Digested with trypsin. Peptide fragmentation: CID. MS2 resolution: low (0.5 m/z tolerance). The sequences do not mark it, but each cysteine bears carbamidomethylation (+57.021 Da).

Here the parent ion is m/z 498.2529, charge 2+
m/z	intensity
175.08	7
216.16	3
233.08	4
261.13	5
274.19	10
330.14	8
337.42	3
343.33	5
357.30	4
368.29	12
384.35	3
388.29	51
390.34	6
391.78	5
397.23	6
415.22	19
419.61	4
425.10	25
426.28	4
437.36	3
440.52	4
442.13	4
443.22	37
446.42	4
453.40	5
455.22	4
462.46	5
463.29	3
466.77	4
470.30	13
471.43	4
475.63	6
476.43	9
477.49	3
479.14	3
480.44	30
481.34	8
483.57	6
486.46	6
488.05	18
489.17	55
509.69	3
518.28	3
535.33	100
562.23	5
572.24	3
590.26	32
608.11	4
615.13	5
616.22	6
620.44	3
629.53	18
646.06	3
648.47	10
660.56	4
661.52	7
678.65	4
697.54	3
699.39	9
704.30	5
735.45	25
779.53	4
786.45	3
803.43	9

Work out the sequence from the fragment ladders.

Precursor record: m/z 498.2529 | charge 2+ | neutral mass 994.491 Da.

y ions read from the C-terminal end; the starting point is water plus a proton (19.018):
y1 175.08: +156.06 = R
y2 274.19: +99.11 = V
y3 388.29: +114.10 = N
y4 535.33: +147.04 = F
y5 648.47: +113.14 = L/I
y6 735.45: +86.98 = S
MH+ exceeds the last y ion by 260.05, corresponding to a gap that fits E + M, or F + L/I, or L/I + M(+15.99), or P + Y (order open)

These singly charged ions give only part of the sequence: <260.05>SLFNVR. Any L could be I.

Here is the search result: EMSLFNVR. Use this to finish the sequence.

260.05: EM, 260.083 by calculation
Its calculated mass is 994.491 Da, and the precursor gives 994.491.

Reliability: 99%
What each peak is: y1 at 175.08 | a2 at 233.08 | b2 at 261.13 | y2 at 274.19 | b3-H2O at 330.14 | y6++ at 368.29 | y3 at 388.29 | b4-H2O at 443.22 | p-H2O++ at 489.17 | y4-NH3 at 518.28 | y4 at 535.33 | b5-H2O at 590.26 | y5 at 648.47 | b6-H2O at 704.30 | y6 at 735.45 | b7-H2O at 803.43